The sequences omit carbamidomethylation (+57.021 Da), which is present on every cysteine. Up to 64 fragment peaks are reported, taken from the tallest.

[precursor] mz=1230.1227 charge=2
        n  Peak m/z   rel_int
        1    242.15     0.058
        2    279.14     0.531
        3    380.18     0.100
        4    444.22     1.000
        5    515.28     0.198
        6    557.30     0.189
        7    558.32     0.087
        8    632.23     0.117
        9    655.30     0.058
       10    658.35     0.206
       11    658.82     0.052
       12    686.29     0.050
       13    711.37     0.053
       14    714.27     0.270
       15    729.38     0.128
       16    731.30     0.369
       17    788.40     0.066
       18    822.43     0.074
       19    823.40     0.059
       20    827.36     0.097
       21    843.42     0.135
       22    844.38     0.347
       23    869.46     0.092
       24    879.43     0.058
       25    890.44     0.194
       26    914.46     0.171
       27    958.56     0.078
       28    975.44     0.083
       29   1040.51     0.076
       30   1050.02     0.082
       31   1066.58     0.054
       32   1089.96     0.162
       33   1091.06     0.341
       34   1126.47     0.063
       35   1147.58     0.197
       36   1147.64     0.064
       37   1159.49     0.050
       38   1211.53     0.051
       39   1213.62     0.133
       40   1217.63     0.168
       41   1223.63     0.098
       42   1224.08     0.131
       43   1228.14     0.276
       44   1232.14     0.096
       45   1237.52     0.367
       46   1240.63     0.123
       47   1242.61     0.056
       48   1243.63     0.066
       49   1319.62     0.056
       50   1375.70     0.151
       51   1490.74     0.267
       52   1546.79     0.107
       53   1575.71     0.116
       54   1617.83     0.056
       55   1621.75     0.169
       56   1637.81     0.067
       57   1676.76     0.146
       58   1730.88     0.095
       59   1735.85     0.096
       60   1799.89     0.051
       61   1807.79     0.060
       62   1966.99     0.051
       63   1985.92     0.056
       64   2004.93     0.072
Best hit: GELSATAVNAPMVAPEVLSELTPY
Confidence: 90%
Other possibilities: none
Modified residues: none | Molecular formula: C109H175N25O37S | Calculated mass: 2458.2301 Da | Precursor error: +0.3 ppm | Bond coverage: 8 of 23 | Species: Arabidopsis thaliana | Precursor neutral mass: 2458.231 Da | Specificity: one end was not made by the enzyme
Labelled peaks: 279.14 (y2); 1147.58 (y10); 914.46 (b10); 843.42 (b9); 729.38 (b8); 380.18 (y3); 1223.63 (b13-H2O); 1730.88 (y16); 822.43 (y7); 1637.81 (b17); 711.37 (b8-H2O); 1966.99 (b20)

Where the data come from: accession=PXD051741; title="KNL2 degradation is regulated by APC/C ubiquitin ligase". The sample material stems from Arabidopsis thaliana. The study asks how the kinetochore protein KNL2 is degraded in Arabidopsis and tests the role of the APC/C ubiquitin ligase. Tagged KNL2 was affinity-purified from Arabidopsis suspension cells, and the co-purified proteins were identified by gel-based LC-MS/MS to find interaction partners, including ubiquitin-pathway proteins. Sample conditions: extract: IgG bead affinity purification, in-gel tryptic digest. Digestion: trypsin. Note that the instrument was maXis.